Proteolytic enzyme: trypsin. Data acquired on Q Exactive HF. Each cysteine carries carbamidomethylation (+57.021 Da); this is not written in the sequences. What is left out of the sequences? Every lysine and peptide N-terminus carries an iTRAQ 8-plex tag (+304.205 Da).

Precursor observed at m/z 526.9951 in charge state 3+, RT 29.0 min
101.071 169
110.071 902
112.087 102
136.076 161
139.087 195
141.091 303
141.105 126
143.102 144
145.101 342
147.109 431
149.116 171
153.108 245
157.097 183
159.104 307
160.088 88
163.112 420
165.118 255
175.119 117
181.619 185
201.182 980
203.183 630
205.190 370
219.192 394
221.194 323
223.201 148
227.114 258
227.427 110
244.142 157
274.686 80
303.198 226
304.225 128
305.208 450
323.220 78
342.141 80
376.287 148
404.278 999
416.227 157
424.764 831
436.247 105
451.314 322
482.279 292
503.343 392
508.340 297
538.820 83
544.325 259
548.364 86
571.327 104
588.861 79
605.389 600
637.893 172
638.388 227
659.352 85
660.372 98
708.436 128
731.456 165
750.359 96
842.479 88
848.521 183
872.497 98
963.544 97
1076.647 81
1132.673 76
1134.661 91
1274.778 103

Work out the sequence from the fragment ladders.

The neutral mass is 1577.963 Da for the 3+ precursor at m/z 526.9951.

Start at 19.018 (water plus a proton) and follow the y series from the C-terminus:
y1 451.314: +432.296 = K(+304.21)
y2 508.340: +57.026 = G
y3 605.389: +97.049 = P
y5 848.521: +243.132 = a gap that could be R + S
y6 963.544: +115.023 = maybe D
y7 1076.647: +113.103 = L/I
Whole peptide (MH+) minus the last y ion: 502.32 = a gap that could be P + T, or V + V, after taking off the terminal +304.21

The b ions, taken from the N-terminus, build up from a proton (1.007):
b1 404.278: +403.271 = V with the terminal +304.21
b2 503.343: +99.065 = V
b4 731.456: +228.113 = a gap that could be D + L/I, or E + V, or M + P

Together the steps give VVL[115.023 Da][243.132 Da]PGK, with each open stretch written as its mass. Any L could be I.

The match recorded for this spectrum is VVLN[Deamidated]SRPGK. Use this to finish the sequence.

- N[Deamidated]: calculated 115.027, observed 115.023
- SR: calculated 243.133, observed 243.132
Its calculated mass is 1577.971 Da, and the precursor gives 1577.963.

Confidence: almost certain, 99%
Peak labels: R-NH3 immonium (112.087) | y3++ (303.198) | a1 (376.287) | b1 (404.278) | y5++ (424.764) | y1 (451.314) | y6++ (482.279) | b2 (503.343) | y2 (508.340) | y7++ (538.820) | y3 (605.389) | b4 (731.456) | y5 (848.521) | y6 (963.544) | y7 (1076.647)